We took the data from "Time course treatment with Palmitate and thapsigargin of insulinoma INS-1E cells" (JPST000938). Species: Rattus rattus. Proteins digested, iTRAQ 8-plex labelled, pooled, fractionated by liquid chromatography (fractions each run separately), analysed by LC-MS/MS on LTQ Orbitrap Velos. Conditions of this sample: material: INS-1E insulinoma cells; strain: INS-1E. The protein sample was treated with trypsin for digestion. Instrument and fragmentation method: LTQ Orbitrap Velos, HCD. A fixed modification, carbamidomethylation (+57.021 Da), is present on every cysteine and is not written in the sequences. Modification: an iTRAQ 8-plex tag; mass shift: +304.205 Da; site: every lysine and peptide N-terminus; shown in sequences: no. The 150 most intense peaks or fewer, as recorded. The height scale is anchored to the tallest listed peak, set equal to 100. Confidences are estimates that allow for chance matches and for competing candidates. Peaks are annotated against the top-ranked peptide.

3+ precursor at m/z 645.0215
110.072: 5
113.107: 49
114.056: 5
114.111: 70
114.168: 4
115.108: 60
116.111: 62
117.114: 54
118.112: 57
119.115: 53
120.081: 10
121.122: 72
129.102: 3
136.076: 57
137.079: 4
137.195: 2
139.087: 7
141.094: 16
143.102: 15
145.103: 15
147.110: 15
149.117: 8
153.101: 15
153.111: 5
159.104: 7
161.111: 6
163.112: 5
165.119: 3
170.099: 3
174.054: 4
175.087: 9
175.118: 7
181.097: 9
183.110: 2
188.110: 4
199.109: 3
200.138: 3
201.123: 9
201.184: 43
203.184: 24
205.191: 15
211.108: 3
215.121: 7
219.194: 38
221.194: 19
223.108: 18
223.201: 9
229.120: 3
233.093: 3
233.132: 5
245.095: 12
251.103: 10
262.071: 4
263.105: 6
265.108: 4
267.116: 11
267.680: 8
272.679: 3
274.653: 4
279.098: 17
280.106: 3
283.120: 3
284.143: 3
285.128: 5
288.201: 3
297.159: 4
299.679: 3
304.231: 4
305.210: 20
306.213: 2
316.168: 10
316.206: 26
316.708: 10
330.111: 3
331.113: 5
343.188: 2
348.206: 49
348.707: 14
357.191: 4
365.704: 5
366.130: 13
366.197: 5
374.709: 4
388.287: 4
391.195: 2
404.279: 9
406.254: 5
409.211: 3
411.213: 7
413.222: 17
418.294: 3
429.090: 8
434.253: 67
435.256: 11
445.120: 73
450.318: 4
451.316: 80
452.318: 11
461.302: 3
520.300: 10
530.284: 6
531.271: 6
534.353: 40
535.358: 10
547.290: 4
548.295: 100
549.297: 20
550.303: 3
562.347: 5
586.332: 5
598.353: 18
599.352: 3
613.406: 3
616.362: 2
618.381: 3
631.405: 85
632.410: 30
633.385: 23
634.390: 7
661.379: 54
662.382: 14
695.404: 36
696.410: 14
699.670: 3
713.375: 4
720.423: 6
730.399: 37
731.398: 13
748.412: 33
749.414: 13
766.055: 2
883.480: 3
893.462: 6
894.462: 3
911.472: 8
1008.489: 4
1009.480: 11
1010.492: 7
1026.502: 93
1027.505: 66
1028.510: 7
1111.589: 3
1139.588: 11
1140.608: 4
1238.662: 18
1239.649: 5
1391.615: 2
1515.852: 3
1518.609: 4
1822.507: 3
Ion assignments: 113.107: reporter ion, 114.111: reporter ion, 115.108: reporter ion, 116.111: reporter ion, 117.114: reporter ion, 118.112: reporter ion, 119.115: reporter ion, 121.122: reporter ion, 136.076: Y immonium, 137.079: Y immonium iso1, 183.110: internal LS-H2O, 201.123: internal LS, 223.108: internal SY-CO, 229.120: internal DL, 233.093: internal SY-H2O, 245.095: internal PM[Oxidation], 251.103: internal SY, 267.680: y2-CH4SO 2+, 279.098: internal YD, 280.106: internal YD iso1, 299.679: y2 2+, 305.210: whole tag, 306.213: whole tag iso1, 316.206: y3-CH4SO 2+, 316.708: y3-CH4SO 2+ iso1, 348.206: y3 2+, 348.707: y3 2+ iso1, 366.130: internal SYD, 406.254: a1, 434.253: b1, 435.256: b1 iso1, 451.316: y1, 452.318: y1 iso1, 520.300: a2, 530.284: b2-H2O, 531.271: b2-NH3, 534.353: y2-CH4SO, 535.358: y2-CH4SO iso1, 548.295: b2, 549.297: b2 iso1, 550.303: b2 iso2, 598.353: y2, 599.352: y2 iso1, 631.405: y3-CH4SO, 632.410: y3-CH4SO iso1, 633.385: a3, 634.390: a3 iso1, 661.379: b3, 662.382: b3 iso1, 695.404: y3, 696.410: y3 iso1, 720.423: a4, 730.399: b4-H2O, 731.398: b4-H2O iso1, 748.412: b4, 749.414: b4 iso1, 883.480: a5, 893.462: b5-H2O, 894.462: b5-H2O iso1, 911.472: b5, 1008.489: b6-H2O, 1009.480: b6-NH3, 1010.492: b6-NH3 iso1, 1026.502: b6, 1027.505: b6 iso1, 1028.510: b6 iso2, 1111.589: a7, 1139.588: b7, 1140.608: b7 iso1, 1238.662: b8, 1239.649: b8 iso1
Proposed peptide: ENLSYDLVPM[Oxidation]K (confidence 99%)
Mods: oxidation on M10
Elemental formula: C72[13C]14H141N19[15N]2O26S
Calculated monoisotopic mass: 1932.0488 Da
Precursor error: -3.2 ppm
Bond coverage: 10 of 10
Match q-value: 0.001
Stretches of unproven order: none